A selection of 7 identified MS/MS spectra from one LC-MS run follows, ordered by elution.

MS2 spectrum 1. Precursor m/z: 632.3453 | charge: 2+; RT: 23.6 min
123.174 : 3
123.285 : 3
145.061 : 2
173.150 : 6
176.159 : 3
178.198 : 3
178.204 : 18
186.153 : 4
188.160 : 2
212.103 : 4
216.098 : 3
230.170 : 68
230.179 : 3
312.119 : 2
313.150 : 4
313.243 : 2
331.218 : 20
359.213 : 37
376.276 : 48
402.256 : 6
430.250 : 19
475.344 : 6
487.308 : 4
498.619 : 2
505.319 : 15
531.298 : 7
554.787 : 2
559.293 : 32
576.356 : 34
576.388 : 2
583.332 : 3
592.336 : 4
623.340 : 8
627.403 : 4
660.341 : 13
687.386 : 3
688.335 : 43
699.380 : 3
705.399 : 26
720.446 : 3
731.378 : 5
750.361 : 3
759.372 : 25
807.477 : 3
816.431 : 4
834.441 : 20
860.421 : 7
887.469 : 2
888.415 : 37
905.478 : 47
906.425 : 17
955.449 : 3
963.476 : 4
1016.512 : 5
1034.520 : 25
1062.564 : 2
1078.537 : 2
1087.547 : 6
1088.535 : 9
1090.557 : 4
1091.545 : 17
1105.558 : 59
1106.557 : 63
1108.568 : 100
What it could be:
1) [TMT6plex]-EAEEAEK[TMT6plex], almost certain, 99%
Formula: C48[13C]8H92N10[15N]2O20 | Share of listed intensity explained: 56%
Fragment annotation: intact tag = 230.170, y1+ = 376.276, y6+ = 905.478, b4+ = 688.335, b6+ = 888.415, b1+ = 359.213, y3+ = 576.356, b3+ = 559.293, y4+ = 705.399, b5+ = 759.372, y5+ = 834.441, a1+ = 331.218, b2+ = 430.250, y2+ = 505.319, a4+ = 660.341, p-H2O++ = 623.340, a3+ = 531.298, a6+ = 860.421, a2+ = 402.256, a5+ = 731.378, y2-H2O+ = 487.308, y5-H2O+ = 816.431, y4-H2O+ = 687.386, y6-H2O+ = 887.469

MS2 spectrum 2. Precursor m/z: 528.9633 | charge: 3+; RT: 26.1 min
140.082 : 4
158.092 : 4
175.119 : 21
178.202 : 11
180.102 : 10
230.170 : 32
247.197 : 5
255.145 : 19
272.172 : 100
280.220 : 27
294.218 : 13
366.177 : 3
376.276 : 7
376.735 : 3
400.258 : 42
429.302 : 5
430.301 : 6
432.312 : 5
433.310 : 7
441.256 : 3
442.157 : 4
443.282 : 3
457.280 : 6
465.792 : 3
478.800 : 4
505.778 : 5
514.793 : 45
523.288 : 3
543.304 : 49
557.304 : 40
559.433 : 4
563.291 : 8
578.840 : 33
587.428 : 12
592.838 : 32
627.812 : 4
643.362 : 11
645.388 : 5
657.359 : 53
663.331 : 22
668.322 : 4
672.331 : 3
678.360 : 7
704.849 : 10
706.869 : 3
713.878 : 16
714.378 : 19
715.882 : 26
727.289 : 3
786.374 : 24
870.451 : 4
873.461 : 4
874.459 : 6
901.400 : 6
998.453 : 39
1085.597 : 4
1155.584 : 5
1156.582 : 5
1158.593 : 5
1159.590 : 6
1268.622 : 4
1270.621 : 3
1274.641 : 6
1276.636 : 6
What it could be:
1) [TMT6plex]-K[TMT6plex]PDNDGVEPR, almost certain, 99%
Formula: C62[13C]8H115N17[15N]2O22 | Share of listed intensity explained: 62%
Fragment annotation: y2+ = 272.172, b8++ = 657.359, b6++ = 543.304, b5++ = 514.793, b3++ = 400.258, y5+ = 557.304, y9+ = 998.453, intact tag = 230.170, b7++ = 592.838, y7+ = 786.374, y1+ = 175.119, y2-NH3+ = 255.145, b1++ = 294.218, b1+ = 587.428, y8+ = 901.400, b4++ = 457.280, a1+ = 559.433, y1-NH3+ = 158.092, b6+ = 1085.597, internal-PDND = 442.157, p-NH3+++ = 523.288, y6+ = 672.331

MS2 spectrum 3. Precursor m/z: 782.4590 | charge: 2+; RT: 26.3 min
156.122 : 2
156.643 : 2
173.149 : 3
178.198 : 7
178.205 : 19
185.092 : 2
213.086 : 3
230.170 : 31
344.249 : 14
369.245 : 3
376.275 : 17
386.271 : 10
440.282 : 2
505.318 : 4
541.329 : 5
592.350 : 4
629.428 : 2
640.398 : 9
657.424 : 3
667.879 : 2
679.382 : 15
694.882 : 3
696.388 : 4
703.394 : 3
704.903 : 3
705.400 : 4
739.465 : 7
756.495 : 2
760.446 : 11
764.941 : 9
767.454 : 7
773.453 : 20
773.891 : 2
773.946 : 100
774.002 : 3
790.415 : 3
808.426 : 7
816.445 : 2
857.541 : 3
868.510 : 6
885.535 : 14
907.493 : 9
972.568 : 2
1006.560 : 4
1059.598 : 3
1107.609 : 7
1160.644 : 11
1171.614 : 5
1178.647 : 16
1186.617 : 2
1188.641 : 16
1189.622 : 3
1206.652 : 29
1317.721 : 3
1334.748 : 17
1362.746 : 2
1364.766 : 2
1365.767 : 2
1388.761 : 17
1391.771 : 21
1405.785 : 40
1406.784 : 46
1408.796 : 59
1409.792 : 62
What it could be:
1) [TMT6plex]-RATVVESSEK[TMT6plex], almost certain, 99%
Formula: C61[13C]8H120N16[15N]2O22 | Share of listed intensity explained: 45%
Fragment annotation: p-NH3++ = 773.946, intact tag = 230.170, p-H2O++ = 773.453, y1+ = 376.275, y9+ = 1178.647, b9+ = 1188.641, y4+ = 679.382, b6+ = 885.535, y9-H2O+ = 1160.644, b1+ = 386.271, b4-NH3+ = 640.398, y6+ = 907.493, y8+ = 1107.609, y5+ = 808.426, b5-NH3+ = 739.465, b6-NH3+ = 868.510, b3-NH3+ = 541.329, b9-NH3+ = 1171.614, y3+ = 592.350, y7+ = 1006.560, y2+ = 505.318, y5-H2O+ = 790.415, b8+ = 1059.598, b4+ = 657.424, a6+ = 857.541, b7+ = 972.568, b5+ = 756.495, a4+ = 629.428, b2-NH3+ = 440.282

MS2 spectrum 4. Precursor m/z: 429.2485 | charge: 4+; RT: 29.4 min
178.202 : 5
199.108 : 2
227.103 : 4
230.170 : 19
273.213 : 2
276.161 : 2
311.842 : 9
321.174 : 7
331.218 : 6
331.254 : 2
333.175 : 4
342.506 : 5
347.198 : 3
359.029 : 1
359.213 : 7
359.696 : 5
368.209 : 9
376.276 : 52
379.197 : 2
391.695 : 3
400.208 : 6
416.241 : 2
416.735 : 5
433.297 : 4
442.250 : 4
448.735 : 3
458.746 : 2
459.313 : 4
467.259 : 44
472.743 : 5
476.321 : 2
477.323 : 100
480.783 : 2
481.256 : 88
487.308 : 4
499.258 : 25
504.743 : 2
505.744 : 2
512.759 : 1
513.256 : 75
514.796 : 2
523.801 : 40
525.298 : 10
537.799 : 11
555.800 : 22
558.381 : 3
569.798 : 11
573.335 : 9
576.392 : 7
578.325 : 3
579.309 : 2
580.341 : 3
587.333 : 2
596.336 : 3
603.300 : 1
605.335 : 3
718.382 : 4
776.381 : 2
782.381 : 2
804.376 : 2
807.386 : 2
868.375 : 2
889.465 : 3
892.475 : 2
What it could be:
1) [TMT6plex]-EM[Oxidation]HRPELVTK[TMT6plex], almost certain, 99%
Formula: C69[13C]8H130N18[15N]2O21S | Share of listed intensity explained: 47%
Fragment annotation: y2+ = 477.323, b6++ = 513.256, y1+ = 376.276, intact tag = 230.170, b7++ = 569.798, b1+ = 359.213, y3+ = 576.392, a1+ = 331.218, b4++ = 400.208, b6+++ = 342.506, internal-PE = 227.103, y2-H2O+ = 459.313, b2-CH4SO+ = 442.250, b5++ = 448.735, b4-NH3++ = 391.695, y3-H2O+ = 558.381, b3-CH4SO+ = 579.309, internal-PE-CO = 199.108, b4-NH3+ = 782.381, b6-NH3++ = 504.743

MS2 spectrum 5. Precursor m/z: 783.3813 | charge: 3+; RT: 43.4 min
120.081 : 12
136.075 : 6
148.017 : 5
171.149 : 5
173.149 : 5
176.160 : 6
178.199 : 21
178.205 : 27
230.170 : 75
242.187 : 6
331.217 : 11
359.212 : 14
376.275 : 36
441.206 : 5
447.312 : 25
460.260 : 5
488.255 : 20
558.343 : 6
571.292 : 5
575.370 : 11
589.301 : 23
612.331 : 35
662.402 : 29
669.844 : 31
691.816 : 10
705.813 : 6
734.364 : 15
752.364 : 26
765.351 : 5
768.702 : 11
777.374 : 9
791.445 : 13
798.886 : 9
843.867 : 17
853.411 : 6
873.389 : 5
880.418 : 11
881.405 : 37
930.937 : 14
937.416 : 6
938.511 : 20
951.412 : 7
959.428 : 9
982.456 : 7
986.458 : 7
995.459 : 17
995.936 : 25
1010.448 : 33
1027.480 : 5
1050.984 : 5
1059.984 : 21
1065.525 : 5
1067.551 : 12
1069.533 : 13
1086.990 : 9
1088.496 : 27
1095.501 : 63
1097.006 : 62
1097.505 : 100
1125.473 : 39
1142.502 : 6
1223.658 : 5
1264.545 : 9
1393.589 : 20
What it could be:
1) [TMT6plex]-EETYEEDREFESQAK[TMT6plex], almost certain, 99%
Formula: C95[13C]8H156N22[15N]2O38 | Share of listed intensity explained: 59%
Fragment annotation: intact tag = 230.170, b7+ = 1125.473, b5+ = 881.405, y1+ = 376.275, y8++ = 612.331, b6+ = 1010.448, y9++ = 669.844, y4+ = 662.402, b4+ = 752.364, y2+ = 447.312, b3+ = 589.301, b9-NH3+ = 1393.589, b2+ = 488.255, y6+ = 938.511, y14++ = 995.459, b11++ = 843.867, y10++ = 734.364, b1+ = 359.212, y13++ = 930.937, y5+ = 791.445, immonium F = 120.081, y7+ = 1067.551, y12++ = 880.418, y3+ = 575.370, a1+ = 331.217, b8-NH3+ = 1264.545, y11++ = 798.886, p-H2O+++ = 777.374, b13++ = 951.412, y14-H2O++ = 986.458, a6+ = 982.456, b9++ = 705.813, a5+ = 853.411, immonium Y = 136.075, y3-NH3+ = 558.343, b3-H2O+ = 571.292, y8+ = 1223.658, a2+ = 460.260

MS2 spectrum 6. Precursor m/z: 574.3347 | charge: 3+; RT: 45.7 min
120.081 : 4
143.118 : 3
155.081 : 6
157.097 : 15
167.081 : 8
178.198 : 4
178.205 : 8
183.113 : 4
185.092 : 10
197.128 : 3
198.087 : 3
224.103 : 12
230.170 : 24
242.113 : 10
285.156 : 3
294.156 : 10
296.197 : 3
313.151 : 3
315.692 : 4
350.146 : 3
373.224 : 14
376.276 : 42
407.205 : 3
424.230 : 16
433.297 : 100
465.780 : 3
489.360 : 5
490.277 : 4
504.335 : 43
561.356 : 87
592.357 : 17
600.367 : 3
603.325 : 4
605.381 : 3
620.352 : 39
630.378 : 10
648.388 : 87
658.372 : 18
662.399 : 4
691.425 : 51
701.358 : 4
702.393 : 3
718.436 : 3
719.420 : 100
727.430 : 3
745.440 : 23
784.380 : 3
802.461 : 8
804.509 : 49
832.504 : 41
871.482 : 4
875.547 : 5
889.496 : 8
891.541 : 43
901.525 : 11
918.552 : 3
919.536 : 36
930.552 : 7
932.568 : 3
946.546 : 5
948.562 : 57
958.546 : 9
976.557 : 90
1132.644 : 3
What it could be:
1) [Acetyl]-AGPRPVVLSGPSGAGK[TMT6plex], almost certain, 99%
Formula: C73[13C]4H130N21[15N]O22 | Share of listed intensity explained: 90%
Fragment annotation: b7+ = 719.420, y2+ = 433.297, b10+ = 976.557, y4+ = 561.356, y5+ = 648.388, a10+ = 948.562, a7+ = 691.425, a8+ = 804.509, a9+ = 891.541, y3+ = 504.335, y1+ = 376.276, b8+ = 832.504, b6+ = 620.352, b9+ = 919.536, intact tag = 230.170, y6+ = 745.440, a6+ = 592.357, b4+ = 424.230, internal-PS-CO = 157.097, y6++ = 373.224, internal-SGP-H2O = 224.103, b9-H2O+ = 901.525, internal-PS = 185.092, y5-H2O+ = 630.378, internal-SGP = 242.113, b10-H2O+ = 958.546, y7+ = 802.461, y8+ = 889.496, internal-PS-H2O = 167.081, internal-GP = 155.081, b6-NH3+ = 603.325, y8-H2O+ = 871.482, y5-H2O++ = 315.692, b7-NH3+ = 702.393, internal-PVV = 296.197, b4-NH3+ = 407.205, y13-H2O++ = 718.436, internal-PV = 197.128, internal-PSGA = 313.151

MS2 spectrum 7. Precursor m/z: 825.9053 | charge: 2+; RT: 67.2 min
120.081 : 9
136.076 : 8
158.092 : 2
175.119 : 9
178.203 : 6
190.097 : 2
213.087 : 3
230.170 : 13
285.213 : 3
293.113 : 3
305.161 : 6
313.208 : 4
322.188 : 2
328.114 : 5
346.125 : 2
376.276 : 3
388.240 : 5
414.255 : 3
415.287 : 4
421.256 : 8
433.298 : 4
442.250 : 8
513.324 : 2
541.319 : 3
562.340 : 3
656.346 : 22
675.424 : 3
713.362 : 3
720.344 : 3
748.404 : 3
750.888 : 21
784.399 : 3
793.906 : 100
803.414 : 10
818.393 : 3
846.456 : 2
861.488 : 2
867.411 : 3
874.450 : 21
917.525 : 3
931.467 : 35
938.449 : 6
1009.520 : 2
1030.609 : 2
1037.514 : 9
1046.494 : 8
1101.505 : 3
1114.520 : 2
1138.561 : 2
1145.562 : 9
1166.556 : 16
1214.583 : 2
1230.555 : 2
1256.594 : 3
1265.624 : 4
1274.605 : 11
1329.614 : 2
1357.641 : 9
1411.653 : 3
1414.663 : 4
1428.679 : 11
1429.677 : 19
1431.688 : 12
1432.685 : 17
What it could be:
1) [TMT6plex]-M[Oxidation]EVDFAYEVFR, almost certain, 99%
Formula: C73[13C]4H112N15[15N]O22S | Share of listed intensity explained: 67%
Fragment annotation: p-CH4SO++ = 793.906, y7+ = 931.467, b4-CH4SO+ = 656.346, b6-CH4SO+ = 874.450, b8-CH4SO+ = 1166.556, intact tag = 230.170, y10+ = 1274.605, b5-CH4SO+ = 803.414, y1+ = 175.119, immonium F = 120.081, b7-CH4SO+ = 1037.514, y9+ = 1145.562, immonium Y = 136.076, b2-CH4SO+ = 442.250, y3+ = 421.256, y8+ = 1046.494, y2-NH3+ = 305.161, b6+ = 938.449, b9-CH4SO+ = 1265.624, b4+ = 720.344, y6+ = 784.399, b7+ = 1101.505, b5+ = 867.411, y10-H2O+ = 1256.594, y5+ = 713.362, b3-CH4SO+ = 541.319, y2+ = 322.188, y1-NH3+ = 158.092, b9+ = 1329.614, b8+ = 1230.555

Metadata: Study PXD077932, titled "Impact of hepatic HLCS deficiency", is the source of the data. The sample material stems from Mus musculus. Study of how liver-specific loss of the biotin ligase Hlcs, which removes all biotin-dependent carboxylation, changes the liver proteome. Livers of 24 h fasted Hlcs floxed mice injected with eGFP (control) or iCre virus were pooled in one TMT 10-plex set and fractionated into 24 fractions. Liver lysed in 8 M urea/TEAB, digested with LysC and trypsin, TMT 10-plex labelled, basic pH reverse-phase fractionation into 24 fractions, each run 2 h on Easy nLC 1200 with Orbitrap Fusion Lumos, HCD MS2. Experimental condition: run type: fraction series; material: liver; genotype: Hlcs floxed; time: 24 h fasted; tmt mix: eGFP-injected control and iCre-injected Hlcs liver knockout; fraction: 15. Proteins were subjected to digestion with trypsin. The instrument in this experiment was Orbitrap Fusion Lumos; ions were fragmented by HCD.